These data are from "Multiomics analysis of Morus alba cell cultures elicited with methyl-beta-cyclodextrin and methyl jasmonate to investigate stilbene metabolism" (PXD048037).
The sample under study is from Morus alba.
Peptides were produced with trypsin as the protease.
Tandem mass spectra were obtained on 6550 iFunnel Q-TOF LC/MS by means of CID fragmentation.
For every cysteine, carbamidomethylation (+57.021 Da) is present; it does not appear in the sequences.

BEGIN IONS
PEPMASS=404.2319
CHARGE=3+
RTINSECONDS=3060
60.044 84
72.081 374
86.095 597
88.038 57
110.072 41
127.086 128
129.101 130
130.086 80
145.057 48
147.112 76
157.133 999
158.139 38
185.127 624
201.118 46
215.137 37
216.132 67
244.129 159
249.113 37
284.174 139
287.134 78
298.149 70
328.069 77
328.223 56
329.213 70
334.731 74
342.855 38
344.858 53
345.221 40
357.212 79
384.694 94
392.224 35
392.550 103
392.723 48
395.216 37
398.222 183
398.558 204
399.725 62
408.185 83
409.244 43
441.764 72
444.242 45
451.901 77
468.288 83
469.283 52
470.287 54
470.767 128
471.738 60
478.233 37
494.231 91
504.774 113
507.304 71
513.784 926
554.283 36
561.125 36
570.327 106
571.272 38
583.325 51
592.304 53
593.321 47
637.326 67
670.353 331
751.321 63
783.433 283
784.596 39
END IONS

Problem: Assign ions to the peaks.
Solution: 60.04 is Imm-S | 72.08 is Imm-V | 86.10 is Imm-L/I | 88.04 is Imm-D | 110.07 is Imm-H | 129.10 is y(1)-H2O | 130.09 is y(1)-NH3 | 147.11 is y(1) | 157.13 is a(2) | 185.13 is b(2) | 244.13 is internal SGV | 284.17 is y(2) | 357.21 is internal LSGV | 392.22 is y(7)(2+) | 398.22 is parent-H2O(3+) | 398.56 is parent-NH3(3+) | 441.76 is y(8)(2+) | 468.29 is y(4) | 504.77 is y(10)-H2O(2+) | 513.78 is y(10)(2+) | 570.33 is y(11)(2+) | 583.33 is y(5) | 670.35 is y(6) | 783.43 is y(7)

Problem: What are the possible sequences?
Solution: ALSGVISDALHK - 99%